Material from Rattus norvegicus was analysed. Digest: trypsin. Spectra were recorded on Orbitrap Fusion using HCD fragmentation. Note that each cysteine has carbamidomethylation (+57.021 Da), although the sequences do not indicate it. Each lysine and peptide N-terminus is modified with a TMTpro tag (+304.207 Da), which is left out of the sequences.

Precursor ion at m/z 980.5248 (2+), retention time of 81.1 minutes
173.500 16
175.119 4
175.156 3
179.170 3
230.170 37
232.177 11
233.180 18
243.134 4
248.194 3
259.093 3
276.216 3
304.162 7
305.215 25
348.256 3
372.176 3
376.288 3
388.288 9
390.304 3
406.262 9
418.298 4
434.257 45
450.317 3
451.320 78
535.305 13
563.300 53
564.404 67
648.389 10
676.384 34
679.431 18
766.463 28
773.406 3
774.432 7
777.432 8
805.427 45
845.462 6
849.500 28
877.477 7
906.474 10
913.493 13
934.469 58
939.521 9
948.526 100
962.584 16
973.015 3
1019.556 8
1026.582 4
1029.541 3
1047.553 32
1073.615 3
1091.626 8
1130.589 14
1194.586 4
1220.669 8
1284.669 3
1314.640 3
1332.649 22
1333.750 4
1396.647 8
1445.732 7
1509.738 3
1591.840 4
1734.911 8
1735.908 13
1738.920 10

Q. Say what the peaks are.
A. y1 +K = 451.320; y2 +I = 564.404; y3 +D = 679.431; y4 +S = 766.463; y5 +M[+15.9949] = 913.493; y6 +L = 1026.582; y8 +EE = 1284.669; b1 +E = 434.257; b2 +E = 563.300; b3 +L = 676.384; b4 +E = 805.427; b5 +E = 934.469; b6 +L = 1047.553; b7 +M[+15.9949] = 1194.586; b9 +SD = 1396.647; b10 +I = 1509.738; y5-CH4SO = 849.500; y6-CH4SO = 962.584; y7-CH4SO = 1091.626; y8-CH4SO = 1220.669; y9-CH4SO = 1333.750; b6-H2O = 1029.541; b7-CH4SO = 1130.589; b9-CH4SO = 1332.649; b10-CH4SO = 1445.732; a1 = 406.262; a2 = 535.305; a3 = 648.389; a4 = 777.432; a5 = 906.474; a6 = 1019.556; p-CH4SO²⁺ = 948.526; int EL = 243.134; int EE = 259.093; int ELE = 372.176; intact tag = 305.215

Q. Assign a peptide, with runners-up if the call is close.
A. EELEELM[+15.9949]SDIK (99%)

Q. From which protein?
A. Syntaxin-1A (Stx1a, P32851), residues 73 to 83.

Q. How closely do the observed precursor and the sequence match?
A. -0.9 ppm, based on a calculated m/z of 980.5257.